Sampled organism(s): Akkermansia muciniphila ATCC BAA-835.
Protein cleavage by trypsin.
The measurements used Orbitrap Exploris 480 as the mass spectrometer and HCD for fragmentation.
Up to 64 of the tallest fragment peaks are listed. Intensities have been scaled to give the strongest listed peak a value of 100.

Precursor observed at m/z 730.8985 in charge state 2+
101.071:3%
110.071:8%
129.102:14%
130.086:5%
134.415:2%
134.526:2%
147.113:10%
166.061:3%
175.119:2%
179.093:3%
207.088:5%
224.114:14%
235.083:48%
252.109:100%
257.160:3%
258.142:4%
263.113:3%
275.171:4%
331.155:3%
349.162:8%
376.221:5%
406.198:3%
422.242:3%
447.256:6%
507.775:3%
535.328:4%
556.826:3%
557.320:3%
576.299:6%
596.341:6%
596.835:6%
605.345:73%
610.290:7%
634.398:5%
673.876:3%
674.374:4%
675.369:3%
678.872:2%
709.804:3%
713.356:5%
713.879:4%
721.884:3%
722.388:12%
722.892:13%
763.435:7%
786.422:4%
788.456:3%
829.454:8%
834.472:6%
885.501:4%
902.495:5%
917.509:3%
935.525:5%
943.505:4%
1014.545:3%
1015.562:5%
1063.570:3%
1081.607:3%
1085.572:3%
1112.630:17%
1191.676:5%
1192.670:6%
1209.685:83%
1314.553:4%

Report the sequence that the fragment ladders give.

Given a precursor m/z of 730.8985 and a charge of 2+, the neutral mass equals 1459.782 Da.

y ladder, read from the C-terminal end, beginning with water plus a proton (19.018):
y1 147.113: +128.095 = K
y2 275.171: +128.058 = Q
y3 376.221: +101.050 = T
y4 447.256: +71.035 = A
y5 576.299: +129.043 = E
y6 675.369: +99.070 = V
y7 788.456: +113.087 = L/I
y8 902.495: +114.039 = N
y10 1112.630: +210.135 = possibly L/I + P
y11 1209.685: +97.055 = P
Difference between MH+ and the last y ion: 251.10 = possibly H + N

The b ladder begins at 1.007 (a proton) and is read from the N-terminus:
b2 252.109: +251.102 = possibly H + N
b3 349.162: +97.053 = P
b ion 786.422: +437.260 = residues left unassigned
b ion 885.501: +99.079 = V
b ion 1014.545: +129.044 = E
b ion 1085.572: +71.027 = A
The last b ion falls 357.21 short of MH+ minus water, which corresponds to residues left unassigned

What the steps support is (251.102 Da)P(210.135 Da)NLVEATQK; they leave the rest open. L = Leu or Ile.

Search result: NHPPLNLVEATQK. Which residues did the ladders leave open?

251.102 = NH (calculated 251.102)
210.135 = PL (calculated 210.137)
Whole peptide: calculated 1459.778 Da, measured 1459.782.

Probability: 0.99
Annotated peaks:
immonium Q	101.071
immonium H	110.071
y1-H2O	129.102
y1-NH3	130.086
y1	147.113
a2	224.114
b2-NH3	235.083
b2	252.109
y2-H2O	257.160
y2-NH3	258.142
y2	275.171
b3-H2O	331.155
b3	349.162
y3	376.221
internal-PPLN	422.242
y4	447.256
b9^2	507.775
internal-PPLNL	535.328
y10^2	556.826
y5	576.299
y11-H2O^2	596.341
y11-NH3^2	596.835
y11^2	605.345
y12^2	673.876
y12^2+i	674.374
y6	675.369
prec-H2O^2	721.884
prec-NH3^2	722.388
prec-NH3^2+i	722.892
b7	786.422
y7	788.456
b8	885.501
y8	902.495
b9	1014.545
b10	1085.572
y10	1112.630
y11-H2O	1191.676
y11-H2O+i	1192.670
y11	1209.685